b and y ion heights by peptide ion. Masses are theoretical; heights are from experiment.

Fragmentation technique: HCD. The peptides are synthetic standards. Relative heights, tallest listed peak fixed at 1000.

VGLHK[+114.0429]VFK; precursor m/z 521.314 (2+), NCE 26
147.113 = 540 y1
157.097 = 60 b2
294.181 = 380 y2
386.727 = 820 y5²⁺
393.250 = 170 y3
407.240 = 190 b4
443.269 = 590 y6²⁺
471.780 = 1000 y7²⁺
635.388 = 490 y4
649.378 = 290 b5
748.446 = 500 b6
772.446 = 670 y5
885.531 = 100 y6
895.515 = 640 b7
942.552 = 190 y7

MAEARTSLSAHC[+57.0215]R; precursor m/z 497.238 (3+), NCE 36
175.119 = 140 y1
203.085 = 100 b2
236.608 = 70 y3²⁺
272.126 = 40 y4²⁺
315.642 = 40 y5²⁺
335.150 = 110 y2
472.209 = 140 y3
543.246 = 110 y4
544.275 = 40 y9²⁺
579.793 = 430 y10²⁺
630.278 = 220 y5
644.315 = 480 y11²⁺
679.833 = 1000 y12²⁺
743.362 = 30 y6
747.345 = 60 b7
830.394 = 60 y7
931.441 = 80 y8
947.461 = 20 b9

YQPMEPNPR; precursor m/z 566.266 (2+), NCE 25
292.129 = 370 b2
420.705 = 530 y7²⁺
483.267 = 70 y4
612.310 = 40 y5
743.350 = 30 y6
840.403 = 1000 y7

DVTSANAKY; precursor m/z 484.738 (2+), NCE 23
182.081 = 80 y1
215.103 = 440 b2
310.176 = 30 y2
316.150 = 100 b3
377.690 = 200 y7²⁺
381.213 = 20 y3
427.224 = 10 y8²⁺
495.256 = 50 y4
566.293 = 80 y5
653.325 = 240 y6
659.299 = 40 b7
754.373 = 1000 y7
787.394 = 30 b8

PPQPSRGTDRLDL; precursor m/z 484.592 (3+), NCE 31
132.102 = 10 y1
195.113 = 20 b2
323.171 = 20 b3
332.182 = 10 b6²⁺
468.730 = 10 b9²⁺
516.314 = 30 y4
565.302 = 460 y10²⁺
629.331 = 170 y11²⁺
677.857 = 1000 y12²⁺
789.410 = 10 y7

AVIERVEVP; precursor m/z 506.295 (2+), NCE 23
171.113 = 420 b2
215.139 = 50 y2
284.197 = 240 b3
364.701 = 20 y6²⁺
399.229 = 30 b7²⁺
413.239 = 260 b4
421.243 = 1000 y7²⁺
470.777 = 30 y8²⁺
599.351 = 740 y5
728.394 = 890 y6
841.478 = 790 y7

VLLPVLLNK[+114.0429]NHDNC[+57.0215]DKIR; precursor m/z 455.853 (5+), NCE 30
175.119 = 190 y1
208.653 = 20 y3²⁺
213.160 = 660 b2
266.166 = 10 y4²⁺
288.203 = 110 y2
326.244 = 330 b3
346.181 = 50 y5²⁺
403.203 = 150 y6²⁺
416.298 = 260 y3
423.297 = 380 b4
460.716 = 100 y7²⁺
471.893 = 150 y10³⁺
509.908 = 440 y11³⁺
522.365 = 310 b5
529.246 = 290 y8²⁺
531.325 = 100 y4
547.602 = 770 y12³⁺
585.297 = 530 y13³⁺
586.267 = 410 y9²⁺
618.320 = 90 y14³⁺
635.449 = 80 b6
650.671 = 220 y15³⁺
691.356 = 90 y5
707.336 = 480 y10²⁺
764.358 = 1000 y11²⁺
805.398 = 160 y6
820.900 = 550 y12²⁺
877.442 = 270 y13²⁺
920.425 = 140 y7
926.976 = 60 y14²⁺
1057.484 = 80 y8
1171.527 = 50 y9

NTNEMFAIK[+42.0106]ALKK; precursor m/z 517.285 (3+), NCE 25
147.113 = 50 y1
216.098 = 160 b2
275.208 = 30 y2
315.221 = 20 y5²⁺
371.763 = 30 y6²⁺
407.281 = 70 y7²⁺
459.329 = 40 y4
480.816 = 180 y8²⁺
546.336 = 190 y9²⁺
610.857 = 270 y10²⁺
629.434 = 80 y5
667.879 = 1000 y11²⁺
702.371 = 20 b12²⁺
718.403 = 380 y12²⁺
742.519 = 50 y6
813.556 = 70 y7
960.624 = 60 y8
1091.665 = 30 y9

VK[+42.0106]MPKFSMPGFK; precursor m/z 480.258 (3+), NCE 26
147.113 = 140 y1
224.631 = 40 y4²⁺
270.181 = 430 b2
387.223 = 50 b6²⁺
401.222 = 190 b3
407.202 = 50 y7²⁺
430.739 = 40 b7²⁺
448.255 = 460 y4
471.249 = 140 y8²⁺
519.776 = 410 y9²⁺
579.296 = 150 y5
585.296 = 880 y10²⁺
666.328 = 320 y6
670.349 = 1000 y11²⁺
813.396 = 320 y7
860.470 = 40 b7
941.491 = 50 y8
1038.544 = 200 y9

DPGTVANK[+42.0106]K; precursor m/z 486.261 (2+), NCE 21
147.113 = 70 y1
213.087 = 310 b2
270.108 = 210 b3
301.187 = 40 y5²⁺
317.218 = 70 y2
371.156 = 590 b4
380.222 = 120 y7²⁺
428.748 = 720 y8²⁺
431.261 = 250 y3
470.225 = 250 b5
502.298 = 1000 y4
541.262 = 150 b6
601.367 = 960 y5
655.305 = 30 b7
702.414 = 280 y6
759.436 = 550 y7
825.410 = 70 b8

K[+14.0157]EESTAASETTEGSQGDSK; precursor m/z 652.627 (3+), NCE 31
147.113 = 40 y1
234.145 = 300 y2
272.160 = 30 b2
330.664 = 30 b6²⁺
349.172 = 50 y3
366.182 = 60 b7²⁺
401.203 = 70 b3
406.193 = 220 y4
409.698 = 80 b8²⁺
454.701 = 50 y9²⁺
474.219 = 70 b9²⁺
488.235 = 30 b4
505.225 = 30 y10²⁺
524.743 = 110 b10²⁺
534.252 = 100 y5
589.283 = 100 b5
621.284 = 200 y6
660.320 = 430 b6
678.305 = 1000 y7
731.357 = 650 b7
807.348 = 540 y8
818.389 = 290 b8
908.396 = 480 y9
947.432 = 420 b9
1009.443 = 290 y10
1048.479 = 110 b10
1138.486 = 40 y11
1149.527 = 20 b11
1225.518 = 40 y12
1278.570 = 20 b12

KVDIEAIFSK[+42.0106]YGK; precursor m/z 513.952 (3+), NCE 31
147.113 = 40 y1
204.134 = 100 y2
293.166 = 10 b5²⁺
312.671 = 40 y5²⁺
343.198 = 40 b3
367.198 = 310 y3
386.205 = 170 y6²⁺
456.282 = 100 b4
537.303 = 270 y4
585.324 = 190 b5
624.335 = 710 y5
656.361 = 820 b6
769.445 = 350 b7
771.404 = 1000 y6
884.488 = 70 y7
916.514 = 30 b8
955.525 = 30 y8